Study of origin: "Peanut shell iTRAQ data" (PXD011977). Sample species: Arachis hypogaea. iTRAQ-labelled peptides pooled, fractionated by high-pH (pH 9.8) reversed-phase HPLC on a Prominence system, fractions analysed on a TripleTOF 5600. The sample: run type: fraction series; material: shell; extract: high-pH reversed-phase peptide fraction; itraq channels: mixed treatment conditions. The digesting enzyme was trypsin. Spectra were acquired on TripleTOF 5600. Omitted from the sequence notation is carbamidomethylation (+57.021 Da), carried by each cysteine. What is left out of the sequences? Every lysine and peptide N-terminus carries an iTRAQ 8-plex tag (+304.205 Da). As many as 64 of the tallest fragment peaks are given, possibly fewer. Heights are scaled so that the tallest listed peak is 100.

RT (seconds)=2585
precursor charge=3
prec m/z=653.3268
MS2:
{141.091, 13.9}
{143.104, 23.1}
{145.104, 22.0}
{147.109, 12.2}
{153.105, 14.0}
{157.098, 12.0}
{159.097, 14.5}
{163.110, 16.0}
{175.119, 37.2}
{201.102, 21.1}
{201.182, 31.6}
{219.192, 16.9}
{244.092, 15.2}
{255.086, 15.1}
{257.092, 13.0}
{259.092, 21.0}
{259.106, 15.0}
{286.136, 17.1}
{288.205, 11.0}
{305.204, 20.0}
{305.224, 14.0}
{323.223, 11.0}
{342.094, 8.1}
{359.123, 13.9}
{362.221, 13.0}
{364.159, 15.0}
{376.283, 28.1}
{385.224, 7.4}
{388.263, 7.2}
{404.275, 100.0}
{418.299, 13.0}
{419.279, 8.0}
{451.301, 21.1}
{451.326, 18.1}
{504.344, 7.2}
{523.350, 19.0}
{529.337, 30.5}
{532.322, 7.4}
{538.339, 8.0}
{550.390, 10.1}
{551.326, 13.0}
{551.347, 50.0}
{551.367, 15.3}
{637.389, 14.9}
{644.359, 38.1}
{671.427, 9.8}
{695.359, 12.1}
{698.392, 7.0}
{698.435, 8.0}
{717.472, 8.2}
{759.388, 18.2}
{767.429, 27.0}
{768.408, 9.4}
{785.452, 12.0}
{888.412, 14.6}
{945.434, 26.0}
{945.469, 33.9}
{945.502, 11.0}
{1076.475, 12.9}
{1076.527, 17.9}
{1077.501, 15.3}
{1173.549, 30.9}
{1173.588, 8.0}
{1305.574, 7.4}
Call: VFFSPMGEDDQLLR
Estimated probability: 0.99
PTMs: only the fixed ones
Theoretical neutral mass: 1956.9922 Da
Precursor mass error: -17.2 ppm
Bond coverage: 8 of 13
Measured neutral mass: 1956.959 Da
Peak identities:
* 175.119 = y1
* 288.205 = y2
* 376.283 = a1
* 404.275 = b1
* 523.350 = a2
* 529.337 = y4
* 551.347 = b2
* 759.388 = y6
* 767.429 = b4-H2O
* 785.452 = b4
* 945.469 = y8
* 1173.549 = y10